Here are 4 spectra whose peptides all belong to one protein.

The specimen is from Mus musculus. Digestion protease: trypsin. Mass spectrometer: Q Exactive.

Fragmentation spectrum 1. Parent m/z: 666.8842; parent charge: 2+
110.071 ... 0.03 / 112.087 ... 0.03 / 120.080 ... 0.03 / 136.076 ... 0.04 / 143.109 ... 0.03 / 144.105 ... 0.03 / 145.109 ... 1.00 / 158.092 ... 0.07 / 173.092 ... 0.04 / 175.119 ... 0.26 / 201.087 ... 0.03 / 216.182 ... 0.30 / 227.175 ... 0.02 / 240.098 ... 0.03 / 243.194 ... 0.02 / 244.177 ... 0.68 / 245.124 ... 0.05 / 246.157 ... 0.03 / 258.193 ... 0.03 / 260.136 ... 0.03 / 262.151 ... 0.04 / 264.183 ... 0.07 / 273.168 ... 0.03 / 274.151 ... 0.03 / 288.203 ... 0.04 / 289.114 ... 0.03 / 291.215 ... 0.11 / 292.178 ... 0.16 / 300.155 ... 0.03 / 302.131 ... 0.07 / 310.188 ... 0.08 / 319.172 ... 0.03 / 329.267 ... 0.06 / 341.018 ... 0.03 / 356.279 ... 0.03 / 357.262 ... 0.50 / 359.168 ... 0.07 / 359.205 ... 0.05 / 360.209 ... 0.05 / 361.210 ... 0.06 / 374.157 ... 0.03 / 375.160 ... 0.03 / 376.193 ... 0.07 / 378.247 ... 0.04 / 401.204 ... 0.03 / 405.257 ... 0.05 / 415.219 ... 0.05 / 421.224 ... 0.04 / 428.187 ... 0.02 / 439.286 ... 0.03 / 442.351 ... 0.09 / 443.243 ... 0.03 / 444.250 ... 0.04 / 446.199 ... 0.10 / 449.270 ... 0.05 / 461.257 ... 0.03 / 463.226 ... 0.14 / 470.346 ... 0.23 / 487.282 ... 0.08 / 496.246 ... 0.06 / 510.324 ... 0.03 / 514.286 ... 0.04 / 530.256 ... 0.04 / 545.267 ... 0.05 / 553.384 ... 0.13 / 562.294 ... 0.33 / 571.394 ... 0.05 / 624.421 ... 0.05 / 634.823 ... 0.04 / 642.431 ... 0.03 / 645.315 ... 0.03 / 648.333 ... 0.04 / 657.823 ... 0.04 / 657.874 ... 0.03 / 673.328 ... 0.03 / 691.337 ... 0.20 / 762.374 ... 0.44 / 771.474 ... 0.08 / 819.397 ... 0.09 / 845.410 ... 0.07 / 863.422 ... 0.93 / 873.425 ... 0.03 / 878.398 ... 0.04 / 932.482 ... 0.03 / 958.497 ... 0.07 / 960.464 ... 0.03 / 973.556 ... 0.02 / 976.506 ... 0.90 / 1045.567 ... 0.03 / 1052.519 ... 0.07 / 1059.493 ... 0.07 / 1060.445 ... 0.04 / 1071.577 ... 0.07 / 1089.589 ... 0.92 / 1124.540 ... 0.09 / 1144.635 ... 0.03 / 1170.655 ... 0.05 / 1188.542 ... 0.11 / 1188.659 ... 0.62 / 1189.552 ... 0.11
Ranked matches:
1. (+144.10)-VILTAEVSGGSR: near certain
Marked peaks: 175.12 (y1) | 262.15 (y2) | 319.17 (y3) | 376.19 (y4) | 463.23 (y5) | 562.29 (y6) | 691.34 (y7) | 762.37 (y8) | 863.42 (y9) | 976.51 (y10) | 1089.59 (y11) | 244.18 (b1) | 357.26 (b2) | 470.35 (b3) | 571.39 (b4) | 642.43 (b5) | 771.47 (b6) | 158.09 (y1-NH3) | 245.12 (y2-NH3) | 359.17 (y4-NH3) | 446.20 (y5-NH3) | 545.27 (y6-NH3) | 673.33 (y7-H2O) | 845.41 (y9-H2O) | 958.50 (y10-H2O) | 1071.58 (y11-H2O) | 553.38 (b4-H2O) | 624.42 (b5-H2O) | 216.18 (a1) | 329.27 (a2) | 442.35 (a3) | 657.87 (precursor-H2O 2+) | 173.09 (int(TA)) | 201.09 (int(AE)) | 227.18 (int(IL)) | 289.11 (int(SGGS)) | 300.16 (int(AEV)) | 401.20 (int(TAEV)) | 415.22 (int(LTAE)) | 112.09 (Imm-R-NH3) | 145.11 (whole tag)

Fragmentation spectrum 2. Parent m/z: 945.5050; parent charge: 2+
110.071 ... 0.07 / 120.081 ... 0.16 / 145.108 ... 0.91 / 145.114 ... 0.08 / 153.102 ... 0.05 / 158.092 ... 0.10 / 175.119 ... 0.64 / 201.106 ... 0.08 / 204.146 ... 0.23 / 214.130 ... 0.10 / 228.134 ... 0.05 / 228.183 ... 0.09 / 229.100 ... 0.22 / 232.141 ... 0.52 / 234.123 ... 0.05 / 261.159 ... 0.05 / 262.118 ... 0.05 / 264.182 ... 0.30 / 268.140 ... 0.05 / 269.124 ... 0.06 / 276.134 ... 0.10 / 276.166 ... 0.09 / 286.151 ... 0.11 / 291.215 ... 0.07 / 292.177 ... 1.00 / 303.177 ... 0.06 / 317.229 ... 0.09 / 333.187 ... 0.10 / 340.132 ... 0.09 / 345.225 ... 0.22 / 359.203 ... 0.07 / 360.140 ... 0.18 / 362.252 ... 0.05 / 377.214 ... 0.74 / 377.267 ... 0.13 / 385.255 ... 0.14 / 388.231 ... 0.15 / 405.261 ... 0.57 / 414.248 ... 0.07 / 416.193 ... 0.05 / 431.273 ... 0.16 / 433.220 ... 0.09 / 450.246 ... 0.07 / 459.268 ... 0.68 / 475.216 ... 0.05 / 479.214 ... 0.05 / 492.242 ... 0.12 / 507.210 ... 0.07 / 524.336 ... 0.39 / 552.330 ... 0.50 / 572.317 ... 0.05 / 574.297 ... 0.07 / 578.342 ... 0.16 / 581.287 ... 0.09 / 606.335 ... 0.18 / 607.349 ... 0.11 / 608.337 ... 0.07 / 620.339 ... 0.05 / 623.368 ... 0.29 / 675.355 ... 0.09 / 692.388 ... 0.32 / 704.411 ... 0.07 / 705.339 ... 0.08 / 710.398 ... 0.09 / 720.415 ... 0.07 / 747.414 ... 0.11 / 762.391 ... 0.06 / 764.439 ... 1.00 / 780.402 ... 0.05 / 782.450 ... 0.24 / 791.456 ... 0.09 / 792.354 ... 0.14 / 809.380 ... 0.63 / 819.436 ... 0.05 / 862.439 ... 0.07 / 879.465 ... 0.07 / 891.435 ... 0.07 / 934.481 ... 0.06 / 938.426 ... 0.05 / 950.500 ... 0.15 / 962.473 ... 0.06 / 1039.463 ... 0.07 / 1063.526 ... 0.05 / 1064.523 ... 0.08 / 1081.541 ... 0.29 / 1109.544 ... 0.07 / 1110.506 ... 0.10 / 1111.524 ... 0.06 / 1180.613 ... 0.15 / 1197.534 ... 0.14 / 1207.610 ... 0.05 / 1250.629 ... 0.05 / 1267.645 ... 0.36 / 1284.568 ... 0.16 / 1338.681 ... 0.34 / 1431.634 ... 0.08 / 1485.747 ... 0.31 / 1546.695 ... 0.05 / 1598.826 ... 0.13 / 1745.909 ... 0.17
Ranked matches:
1. (+144.10)-FLFASVMADK(+144.10)DTTR: near certain
Marked peaks: 175.12 (y1) | 276.17 (y2) | 377.21 (y3) | 492.24 (y4) | 764.44 (y5) | 879.47 (y6) | 950.50 (y7) | 1081.54 (y8) | 1180.61 (y9) | 1267.65 (y10) | 1338.68 (y11) | 1485.75 (y12) | 1598.83 (y13) | 292.18 (b1) | 405.26 (b2) | 552.33 (b3) | 623.37 (b4) | 710.40 (b5) | 158.09 (y1-NH3) | 359.20 (y3-H2O) | 475.22 (y4-NH3) | 747.41 (y5-NH3) | 862.44 (y6-NH3) | 1063.53 (y8-H2O) | 1064.52 (y8-NH3) | 692.39 (b5-H2O) | 791.46 (b6-H2O) | 264.18 (a1) | 377.27 (a2) | 524.34 (a3) | 261.16 (int(LF)) | 388.23 (int(DK(+144.10))) | 459.27 (int(ADK(+144.10))) | 574.30 (int(ADK(+144.10)D)) | 120.08 (Imm-F) | 145.11 (whole tag)

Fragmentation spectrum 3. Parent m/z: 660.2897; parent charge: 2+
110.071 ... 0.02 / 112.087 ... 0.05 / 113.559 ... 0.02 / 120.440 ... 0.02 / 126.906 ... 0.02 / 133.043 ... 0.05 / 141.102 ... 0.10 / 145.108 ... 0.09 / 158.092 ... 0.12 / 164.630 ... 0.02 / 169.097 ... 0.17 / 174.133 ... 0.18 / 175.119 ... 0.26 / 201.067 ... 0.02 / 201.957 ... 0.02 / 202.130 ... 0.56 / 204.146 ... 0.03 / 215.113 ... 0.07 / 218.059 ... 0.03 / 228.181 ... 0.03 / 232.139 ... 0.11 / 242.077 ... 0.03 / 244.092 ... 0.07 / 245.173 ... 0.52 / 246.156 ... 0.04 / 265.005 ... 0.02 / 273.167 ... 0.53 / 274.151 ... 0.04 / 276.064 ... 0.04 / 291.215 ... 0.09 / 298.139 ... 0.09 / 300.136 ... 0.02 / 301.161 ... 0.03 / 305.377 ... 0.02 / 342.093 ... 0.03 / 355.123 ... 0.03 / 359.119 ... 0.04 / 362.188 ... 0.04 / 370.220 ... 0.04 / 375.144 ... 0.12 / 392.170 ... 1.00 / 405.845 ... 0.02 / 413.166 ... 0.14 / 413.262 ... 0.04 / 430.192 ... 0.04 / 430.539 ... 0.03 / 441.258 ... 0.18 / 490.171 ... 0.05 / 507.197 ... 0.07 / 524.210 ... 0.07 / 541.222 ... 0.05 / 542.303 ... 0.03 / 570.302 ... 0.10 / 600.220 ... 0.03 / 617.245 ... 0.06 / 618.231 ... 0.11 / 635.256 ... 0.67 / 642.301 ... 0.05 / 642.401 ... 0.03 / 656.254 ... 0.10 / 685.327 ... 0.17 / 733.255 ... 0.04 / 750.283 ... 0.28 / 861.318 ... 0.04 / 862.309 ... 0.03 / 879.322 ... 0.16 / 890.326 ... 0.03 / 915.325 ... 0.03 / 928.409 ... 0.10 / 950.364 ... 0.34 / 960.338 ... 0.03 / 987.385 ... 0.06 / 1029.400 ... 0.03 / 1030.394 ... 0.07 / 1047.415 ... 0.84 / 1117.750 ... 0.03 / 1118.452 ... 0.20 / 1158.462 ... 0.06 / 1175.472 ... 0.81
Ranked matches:
1. (+144.10)-GAPAEDQDC(+57.02)GR: near certain
Marked peaks: 175.12 (y1) | 232.14 (y2) | 392.17 (y3) | 507.20 (y4) | 635.26 (y5) | 750.28 (y6) | 879.32 (y7) | 950.36 (y8) | 1047.42 (y9) | 524.21 (y9 2+) | 1118.45 (y10) | 202.13 (b1) | 273.17 (b2) | 370.22 (b3) | 441.26 (b4) | 570.30 (b5) | 685.33 (b6) | 928.41 (b8) | 158.09 (y1-NH3) | 215.11 (y2-NH3) | 375.14 (y3-NH3) | 490.17 (y4-NH3) | 617.25 (y5-H2O) | 618.23 (y5-NH3) | 733.26 (y6-NH3) | 861.32 (y7-H2O) | 1029.40 (y9-H2O) | 1030.39 (y9-NH3) | 174.13 (a1) | 245.17 (a2) | 413.26 (a4) | 542.30 (a5) | 141.10 (int(AP-CO)) | 169.10 (int(AP)) | 218.06 (int(C(+57.02)G)) | 244.09 (int(DQ)) | 276.06 (int(DC(+57.02))) | 298.14 (int(PAE)) | 359.12 (int(DQD)) | 413.17 (int(PAED)) | 541.22 (int(PAEDQ)) | 656.25 (int(PAEDQD)) | 112.09 (Imm-R-NH3) | 133.04 (Imm-C(cam)) | 145.11 (whole tag)

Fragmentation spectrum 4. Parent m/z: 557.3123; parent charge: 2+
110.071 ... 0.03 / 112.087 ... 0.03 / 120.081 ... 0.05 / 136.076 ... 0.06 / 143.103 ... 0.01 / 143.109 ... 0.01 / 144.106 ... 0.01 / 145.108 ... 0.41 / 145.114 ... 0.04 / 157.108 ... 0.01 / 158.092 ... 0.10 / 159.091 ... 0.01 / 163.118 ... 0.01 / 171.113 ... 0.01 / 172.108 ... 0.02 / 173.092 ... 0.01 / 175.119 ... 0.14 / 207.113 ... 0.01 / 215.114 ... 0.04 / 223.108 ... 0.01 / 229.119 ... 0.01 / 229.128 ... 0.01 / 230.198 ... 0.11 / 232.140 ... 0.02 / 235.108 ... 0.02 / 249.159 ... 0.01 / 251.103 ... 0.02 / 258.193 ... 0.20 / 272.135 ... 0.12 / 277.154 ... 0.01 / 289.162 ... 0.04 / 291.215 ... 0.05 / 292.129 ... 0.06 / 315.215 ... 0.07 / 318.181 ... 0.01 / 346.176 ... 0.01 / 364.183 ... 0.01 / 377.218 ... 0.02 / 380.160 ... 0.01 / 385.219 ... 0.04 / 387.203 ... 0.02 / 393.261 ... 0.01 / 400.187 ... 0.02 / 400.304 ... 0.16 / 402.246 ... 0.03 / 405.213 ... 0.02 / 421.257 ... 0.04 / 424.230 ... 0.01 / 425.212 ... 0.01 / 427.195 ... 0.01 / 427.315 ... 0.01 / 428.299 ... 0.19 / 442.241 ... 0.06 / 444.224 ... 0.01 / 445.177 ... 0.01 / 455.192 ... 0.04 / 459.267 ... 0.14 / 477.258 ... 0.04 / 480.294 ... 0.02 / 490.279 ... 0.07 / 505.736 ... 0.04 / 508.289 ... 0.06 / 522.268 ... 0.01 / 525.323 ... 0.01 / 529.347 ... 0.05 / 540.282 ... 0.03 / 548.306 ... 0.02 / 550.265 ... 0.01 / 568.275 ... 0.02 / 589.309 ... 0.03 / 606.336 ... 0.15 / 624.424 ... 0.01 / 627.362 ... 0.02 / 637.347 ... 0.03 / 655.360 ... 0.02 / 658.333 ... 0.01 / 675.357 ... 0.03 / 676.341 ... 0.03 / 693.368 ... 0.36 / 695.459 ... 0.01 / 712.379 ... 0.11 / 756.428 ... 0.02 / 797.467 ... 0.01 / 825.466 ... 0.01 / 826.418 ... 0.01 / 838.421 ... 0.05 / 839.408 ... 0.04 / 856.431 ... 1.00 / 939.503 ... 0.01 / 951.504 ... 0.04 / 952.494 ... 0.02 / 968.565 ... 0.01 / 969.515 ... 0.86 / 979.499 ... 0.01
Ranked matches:
1. (+144.10)-IYSFGLGGR: near certain
Marked peaks: 175.12 (y1) | 232.14 (y2) | 289.16 (y3) | 402.25 (y4) | 459.27 (y5) | 606.34 (y6) | 693.37 (y7) | 856.43 (y8) | 258.19 (b1) | 421.26 (b2) | 508.29 (b3) | 655.36 (b4) | 712.38 (b5) | 825.47 (b6) | 939.50 (b8) | 157.11 (y1-H2O) | 158.09 (y1-NH3) | 215.11 (y2-NH3) | 272.14 (y3-NH3) | 385.22 (y4-NH3) | 442.24 (y5-NH3) | 589.31 (y6-NH3) | 675.36 (y7-H2O) | 676.34 (y7-NH3) | 838.42 (y8-H2O) | 839.41 (y8-NH3) | 490.28 (b3-H2O) | 637.35 (b4-H2O) | 230.20 (a1) | 393.26 (a2) | 480.29 (a3) | 627.36 (a4) | 797.47 (a6) | 548.31 (precursor-H2O 2+) | 171.11 (int(GL)) | 207.11 (int(SF-CO)) | 223.11 (int(YS-CO)) | 235.11 (int(SF)) | 251.10 (int(YS)) | 292.13 (int(SFG)) | 318.18 (int(FGL)) | 405.21 (int(SFGL)) | 455.19 (int(YSFG)) | 112.09 (Imm-R-NH3) | 120.08 (Imm-F) | 136.08 (Imm-Y) | 145.11 (whole tag)

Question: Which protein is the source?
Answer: Sortilin (Sort1, Q6PHU5).

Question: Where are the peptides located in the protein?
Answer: GAPAEDQDCGR (76-86), VILTAEVSGGSR (180-191), IYSFGLGGR (301-309), FLFASVMADKDTTR (310-323).

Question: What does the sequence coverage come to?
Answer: 46 of 825 residues, which is 6%.